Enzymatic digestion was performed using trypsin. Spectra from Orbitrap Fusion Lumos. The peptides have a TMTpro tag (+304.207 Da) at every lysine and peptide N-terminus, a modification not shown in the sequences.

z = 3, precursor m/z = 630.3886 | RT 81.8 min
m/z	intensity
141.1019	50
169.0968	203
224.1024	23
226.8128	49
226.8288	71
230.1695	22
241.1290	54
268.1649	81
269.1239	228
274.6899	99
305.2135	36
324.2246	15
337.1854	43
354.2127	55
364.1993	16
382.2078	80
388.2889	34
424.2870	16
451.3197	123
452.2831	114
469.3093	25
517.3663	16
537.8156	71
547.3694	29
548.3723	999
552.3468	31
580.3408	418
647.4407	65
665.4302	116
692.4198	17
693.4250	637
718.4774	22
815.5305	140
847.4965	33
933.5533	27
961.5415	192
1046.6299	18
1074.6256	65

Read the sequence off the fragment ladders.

Precursor neutral mass is 1888.144 Da (m/z 630.3886, charge state 3+).

Here is the y series, read from the C-terminus and starting from water plus a proton (19.018):
y1 451.3197: +432.3019 = K(+304.21)
y2 548.3723: +97.0526 = P
y3 647.4407: +99.0684 = V
y4 718.4774: +71.0367 = A
y5 815.5305: +97.0531 = P
End of the y ladder to MH+: 1073.62 = a gap (residues unknown)

b series read N-terminus first; origin at a proton (1.007):
b1 452.2831: +451.2758 = F with the terminal +304.21
b2 580.3408: +128.0577 = Q
b3 693.4250: +113.0842 = L/I
b5 847.4965: +154.0715 = tentatively G + P, order unknown
b6 961.5415: +114.0450 = N
b7 1074.6256: +113.0841 = L/I

So far the sequence reads FQL{154.0715}NLPAVPK, with masses in place of the unread parts. Leu and Ile weigh the same, so both are written L.

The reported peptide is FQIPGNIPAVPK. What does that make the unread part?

154.0715: PG, 154.074 by calculation
The whole peptide comes to 1888.143 Da, against 1888.144 measured.

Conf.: secure
Fragment matches: 141.1019 PA-CO internal | 169.0968 PA internal | 268.1649 IPG internal | 269.1239 PGN internal | 274.6899 y2^2 | 305.2135 cleaved tag | 324.2246 y3^2 | 382.2078 IPGN internal | 424.2870 a1 | 451.3197 y1 | 452.2831 b1 | 548.3723 y2 | 552.3468 a2 | 580.3408 b2 | 647.4407 y3 | 665.4302 a3 | 693.4250 b3 | 718.4774 y4 | 815.5305 y5 | 847.4965 b5 | 933.5533 a6 | 961.5415 b6 | 1046.6299 a7 | 1074.6256 b7